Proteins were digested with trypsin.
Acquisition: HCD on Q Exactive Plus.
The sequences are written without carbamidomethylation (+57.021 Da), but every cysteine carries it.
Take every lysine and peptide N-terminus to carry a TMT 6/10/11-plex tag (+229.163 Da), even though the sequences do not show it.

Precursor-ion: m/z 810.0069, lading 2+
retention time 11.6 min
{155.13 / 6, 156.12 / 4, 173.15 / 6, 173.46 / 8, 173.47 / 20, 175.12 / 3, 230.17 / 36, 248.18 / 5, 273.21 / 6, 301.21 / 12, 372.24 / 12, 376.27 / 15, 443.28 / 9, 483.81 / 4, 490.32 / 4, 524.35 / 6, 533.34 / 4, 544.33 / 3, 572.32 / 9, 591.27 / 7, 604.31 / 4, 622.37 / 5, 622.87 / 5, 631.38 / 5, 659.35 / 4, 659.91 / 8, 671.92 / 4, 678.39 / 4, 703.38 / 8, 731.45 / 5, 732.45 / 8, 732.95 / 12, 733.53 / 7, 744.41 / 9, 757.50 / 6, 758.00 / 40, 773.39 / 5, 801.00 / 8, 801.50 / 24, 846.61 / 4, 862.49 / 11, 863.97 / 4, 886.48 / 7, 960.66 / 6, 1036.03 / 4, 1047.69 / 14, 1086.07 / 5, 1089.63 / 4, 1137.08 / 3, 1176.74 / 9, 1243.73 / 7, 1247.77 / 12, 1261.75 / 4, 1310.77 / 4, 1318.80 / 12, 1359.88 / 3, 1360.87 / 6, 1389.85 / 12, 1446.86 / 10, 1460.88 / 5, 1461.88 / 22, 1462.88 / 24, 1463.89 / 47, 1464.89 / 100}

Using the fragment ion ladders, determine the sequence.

The 2+ precursor ion, m/z 810.0069, has neutral mass 1617.999 Da.

y ladder (C-terminus first), start = water + proton (19.018):
y1 376.27: +357.25 = K(+229.16)
y2 733.53: +357.26 = K(+229.16)
y3 846.61: +113.08 = L/I
y4 960.66: +114.05 = N
y5 1047.69: +87.03 = S
y6 1176.74: +129.05 = E
y7 1247.77: +71.03 = A
y8 1318.80: +71.03 = A
Subtracting the last y ion from MH+: 300.21 = A with the terminal +229.16

From the N-terminus, the b series, with one proton (1.007) as its origin:
b1 301.21: +300.20 = A with the terminal +229.16
b2 372.24: +71.03 = A
b3 443.28: +71.04 = A
b4 572.32: +129.04 = E
b5 659.35: +87.03 = S
b6 773.39: +114.04 = N
b7 886.48: +113.09 = L/I
b8 1243.73: +357.25 = K(+229.16)
From the final b ion to the full peptide (MH+, water subtracted): 357.27 = K(+229.16)

Peptide: AAAESNLKK | calculated mass: 1618.002 Da. Note that the steps do not separate L from I.

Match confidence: very strong, 99%
Interpreted peaks:
* 376.27 = y1
* 733.53 = y2
* 846.61 = y3
* 960.66 = y4
* 1047.69 = y5
* 524.35 = y5++
* 1176.74 = y6
* 1247.77 = y7
* 1318.80 = y8
* 659.91 = y8++
* 301.21 = b1
* 372.24 = b2
* 443.28 = b3
* 572.32 = b4
* 659.35 = b5
* 773.39 = b6
* 886.48 = b7
* 1243.73 = b8
* 622.37 = b8++
* 273.21 = a1
* 544.33 = a4
* 801.00 = precursor-H2O++
* 801.50 = precursor-NH3++
* 230.17 = tag ion
* 622.87 = b8++ isotope